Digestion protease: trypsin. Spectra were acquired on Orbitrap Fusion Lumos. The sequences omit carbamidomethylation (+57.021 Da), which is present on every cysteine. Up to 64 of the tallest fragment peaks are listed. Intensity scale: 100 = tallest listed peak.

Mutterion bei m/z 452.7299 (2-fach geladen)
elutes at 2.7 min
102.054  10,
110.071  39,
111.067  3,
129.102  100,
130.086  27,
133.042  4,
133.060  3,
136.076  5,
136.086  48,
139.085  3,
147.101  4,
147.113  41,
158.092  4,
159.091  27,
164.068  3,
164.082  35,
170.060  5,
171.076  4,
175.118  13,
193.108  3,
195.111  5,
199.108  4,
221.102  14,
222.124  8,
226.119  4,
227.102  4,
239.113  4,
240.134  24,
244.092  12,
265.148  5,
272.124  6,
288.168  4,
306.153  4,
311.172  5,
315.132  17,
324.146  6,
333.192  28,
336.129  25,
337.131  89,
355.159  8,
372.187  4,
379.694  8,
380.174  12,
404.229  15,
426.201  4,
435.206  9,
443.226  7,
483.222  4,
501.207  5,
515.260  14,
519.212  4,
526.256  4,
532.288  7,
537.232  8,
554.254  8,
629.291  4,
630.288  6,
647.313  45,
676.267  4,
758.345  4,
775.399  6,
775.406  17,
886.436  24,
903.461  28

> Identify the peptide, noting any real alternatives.
1. EKDQAWK (confidence 99%)

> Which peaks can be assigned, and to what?
129.102 -> y1-H2O+ | 647.313 -> y5+ | 147.113 -> y1+ | 333.192 -> y2+ | 159.091 -> imm(W) | 130.086 -> y1-NH3+ | 240.134 -> b2-H2O+ | 315.132 -> int. DQA | 775.406 -> y6+ | 404.229 -> y3+ | 515.260 -> y4-NH3+ | 102.054 -> a1+ | 554.254 -> b5-H2O+ | 355.159 -> b3-H2O+ | 379.694 -> y6-NH3++ | 532.288 -> y4+ | 443.226 -> int. KDQA | 630.288 -> y5-NH3+ | 501.207 -> int. DQAW | 483.222 -> b4-H2O+ | 372.187 -> int. KDQ | 758.345 -> b6+

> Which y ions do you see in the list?
y1, y2, y3, y4, y5 and y6.

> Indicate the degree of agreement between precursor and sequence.
Theoretical m/z = 452.7298, thus error = +0.2 ppm.